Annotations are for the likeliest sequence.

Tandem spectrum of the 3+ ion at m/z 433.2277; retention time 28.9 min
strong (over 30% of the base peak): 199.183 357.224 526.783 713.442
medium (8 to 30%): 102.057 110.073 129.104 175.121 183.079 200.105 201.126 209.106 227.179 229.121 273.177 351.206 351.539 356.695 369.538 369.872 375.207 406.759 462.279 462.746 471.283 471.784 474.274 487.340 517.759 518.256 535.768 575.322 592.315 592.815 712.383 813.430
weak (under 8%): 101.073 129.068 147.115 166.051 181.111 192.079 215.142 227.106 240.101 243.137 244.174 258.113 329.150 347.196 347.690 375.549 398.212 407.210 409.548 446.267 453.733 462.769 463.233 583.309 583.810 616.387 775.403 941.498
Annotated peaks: 147.115 y1, 273.177 y4++, 775.403 y6, 209.106 b2, 181.111 a2, 110.073 H immonium
Peptide: AHNSLDDLREK, probability 0.90
Molecular formula: C53H88N18O20 | Precursor mass error: +14.7 ppm | Intensity explained: 7% | Bonds covered: 4 of 10 | Observed mass: 1296.661 Da

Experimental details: Experimental condition: material: bacterial cells; medium: meat simulation medium; time: exponential growth phase. The protease here was trypsin. Instrument: Q Exactive HF-X, HCD.